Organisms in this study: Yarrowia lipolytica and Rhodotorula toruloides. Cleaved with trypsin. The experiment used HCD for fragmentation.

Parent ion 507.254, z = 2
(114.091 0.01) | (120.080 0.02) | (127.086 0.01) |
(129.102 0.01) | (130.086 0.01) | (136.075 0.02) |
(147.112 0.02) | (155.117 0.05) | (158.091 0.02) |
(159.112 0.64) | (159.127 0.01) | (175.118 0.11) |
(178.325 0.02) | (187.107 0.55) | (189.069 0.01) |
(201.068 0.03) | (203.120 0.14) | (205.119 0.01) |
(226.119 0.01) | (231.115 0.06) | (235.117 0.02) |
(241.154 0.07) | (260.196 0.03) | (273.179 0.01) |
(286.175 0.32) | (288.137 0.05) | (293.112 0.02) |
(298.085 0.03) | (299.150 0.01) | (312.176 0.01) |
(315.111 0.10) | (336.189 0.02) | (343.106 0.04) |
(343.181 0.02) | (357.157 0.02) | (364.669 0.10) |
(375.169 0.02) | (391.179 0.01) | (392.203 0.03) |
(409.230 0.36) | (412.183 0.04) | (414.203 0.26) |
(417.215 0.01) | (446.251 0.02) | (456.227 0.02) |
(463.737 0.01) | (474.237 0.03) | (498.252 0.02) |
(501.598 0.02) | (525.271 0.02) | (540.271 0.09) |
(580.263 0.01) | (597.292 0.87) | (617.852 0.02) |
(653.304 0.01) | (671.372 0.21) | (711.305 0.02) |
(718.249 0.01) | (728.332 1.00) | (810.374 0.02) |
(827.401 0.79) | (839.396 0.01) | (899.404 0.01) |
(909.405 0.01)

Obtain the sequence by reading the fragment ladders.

Taking the precursor at m/z 507.254 with its charge of 2+, we get a neutral mass of 1012.493 Da.

Reading the y ions from the C-terminus, with water plus a proton (19.018) as the start:
y1 175.118: +156.100 = R
y2 312.176: +137.058 = H
y3 409.230: +97.054 = P
y4 540.271: +131.041 = M
y5 597.292: +57.021 = G
y6 728.332: +131.040 = M
y7 827.401: +99.069 = V
Last y ion to whole peptide (MH+): 186.10 = a gap consistent with S + V

Series: b; read from: N-terminus; start: a proton (1.007):
b2 187.107: +186.100 = a gap consistent with S + V
b3 286.175: +99.068 = V
b4 417.215: +131.040 = M
b5 474.237: +57.022 = G
b? 839.396: +365.159 = a gap, not read here
Going from the last b ion to the whole peptide (MH+ minus water): 156.09 = R

These steps get as far as <gap 186.100>VMGMPHR, leaving the gaps open.

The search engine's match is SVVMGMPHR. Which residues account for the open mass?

SV weighs 186.100, for the gap of 186.100.
The peptide's calculated mass is 1012.495 Da.

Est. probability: 99%
Matched peaks:
- y6, 728.332
- y5, 597.292
- y7, 827.401
- a2, 159.112
- b2, 187.107
- y3, 409.230
- b3, 286.175
- y7^2+, 414.203
- internal VM-CO, 203.120
- y1, 175.118
- y6^2+, 364.669
- y4, 540.271
- internal VM, 231.115
- internal VMG, 288.137
- y3-NH3, 392.203
- b5, 474.237
- b5-H2O, 456.227
- y6-NH3, 711.305
- y7-NH3, 810.374
- internal PH, 235.117
- prec-H2O^2+, 498.252
- y1-NH3, 158.091
- y2, 312.176
- internal MG, 189.069
- b4, 417.215
- y5-NH3, 580.263
- y8^2+, 463.737
- y5^2+, 299.150
- b8, 839.396